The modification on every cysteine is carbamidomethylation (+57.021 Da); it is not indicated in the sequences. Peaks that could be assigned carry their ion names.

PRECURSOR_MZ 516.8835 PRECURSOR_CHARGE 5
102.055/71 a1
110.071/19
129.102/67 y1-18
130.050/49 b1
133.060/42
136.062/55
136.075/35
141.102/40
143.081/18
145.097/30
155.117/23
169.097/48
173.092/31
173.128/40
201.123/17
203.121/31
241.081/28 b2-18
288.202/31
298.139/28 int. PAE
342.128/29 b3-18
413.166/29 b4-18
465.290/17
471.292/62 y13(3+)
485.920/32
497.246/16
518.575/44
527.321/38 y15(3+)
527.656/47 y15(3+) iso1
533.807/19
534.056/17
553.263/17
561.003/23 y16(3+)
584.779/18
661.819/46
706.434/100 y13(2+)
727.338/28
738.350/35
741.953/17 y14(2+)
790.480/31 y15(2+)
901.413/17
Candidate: (+42.01)-SETAPAETATPAPVEKSPAKKKATK 0.90
PTMs: acetylation on the N-terminus; Matched intensity: 45%; Protein match: Histone H1.5 (H1-5, P16401); Protein's organism: Homo sapiens

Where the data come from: The sample was obtained from Homo sapiens. The proteins were cleaved with trypsin. The peptide ions were fragmented by HCD.